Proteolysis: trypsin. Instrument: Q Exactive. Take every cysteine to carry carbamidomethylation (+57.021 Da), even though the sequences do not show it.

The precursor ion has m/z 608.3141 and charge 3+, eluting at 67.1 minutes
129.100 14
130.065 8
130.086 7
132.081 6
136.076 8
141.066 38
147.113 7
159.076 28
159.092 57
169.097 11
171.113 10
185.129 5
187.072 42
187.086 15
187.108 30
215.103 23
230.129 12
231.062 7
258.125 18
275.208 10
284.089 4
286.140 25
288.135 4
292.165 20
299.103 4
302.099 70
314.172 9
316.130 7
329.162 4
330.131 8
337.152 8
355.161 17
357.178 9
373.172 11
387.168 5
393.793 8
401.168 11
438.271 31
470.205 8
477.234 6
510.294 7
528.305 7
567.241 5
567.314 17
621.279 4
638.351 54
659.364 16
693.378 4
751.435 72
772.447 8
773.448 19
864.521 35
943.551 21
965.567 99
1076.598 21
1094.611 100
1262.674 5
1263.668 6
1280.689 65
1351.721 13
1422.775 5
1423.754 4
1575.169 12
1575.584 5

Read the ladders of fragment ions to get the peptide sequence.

The precursor at m/z 608.3141, charge 3+, has a neutral mass of 1821.920 Da.

y series read C-terminus first; origin at water plus a proton (19.018):
y1 147.113: +128.095 = K
y2 275.208: +128.095 = K
y3 438.271: +163.063 = Y
y4 567.314: +129.043 = E
y5 638.351: +71.037 = A
y6 751.435: +113.084 = L/I
y7 864.521: +113.086 = L/I
y8 965.567: +101.046 = T
y9 1094.611: +129.044 = E
y10 1280.689: +186.078 = W
y11 1351.721: +71.032 = A
y12 1422.775: +71.054 = A
Beyond the last y ion, up to the whole peptide (MH+): 400.15 = an unread stretch

Take a proton (1.007) as the start and read the b series from the N-terminus:
b? 187.072: +186.065 = a gap consistent with W, or A + D, or E + G
b? 302.099: +115.027 = D
b? 401.168: +99.069 = V

Putting the steps together: <gap 186.065>DVAAWETLLAEYKK. This is not a full sequence. Leu and Ile weigh the same, so both are written L.

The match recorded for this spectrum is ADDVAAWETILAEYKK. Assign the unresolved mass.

The gap of 186.065 is AD, calculated 186.064.
Calculated mass 1821.915 Da; observed 1821.920 Da.

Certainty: confident
Fragment annotation: 130.086 -> y1-NH3; 136.076 -> Imm-Y; 147.113 -> y1; 159.076 -> a2; 159.092 -> Imm-W; 171.113 -> internal-VA; 185.129 -> internal-LA; 187.072 -> b2; 187.108 -> internal-DV-CO; 215.103 -> internal-DV; 230.129 -> internal-AW-CO; 231.062 -> internal-DD; 258.125 -> internal-AW; 275.208 -> y2; 284.089 -> b3-H2O; 286.140 -> internal-DVA; 288.135 -> internal-WE-CO; 292.165 -> internal-YK; 302.099 -> b3; 314.172 -> internal-LAE; 316.130 -> internal-WE; 329.162 -> internal-AAW; 330.131 -> internal-DDV; 357.178 -> internal-DVAA; 373.172 -> a4; 387.168 -> internal-AWE; 401.168 -> b4; 438.271 -> y3; 477.234 -> internal-LAEY; 567.314 -> y4; 638.351 -> y5; 751.435 -> y6; 864.521 -> y7; 965.567 -> y8; 1076.598 -> y9-H2O; 1094.611 -> y9; 1262.674 -> y10-H2O; 1263.668 -> y10-NH3; 1280.689 -> y10; 1351.721 -> y11; 1422.775 -> y12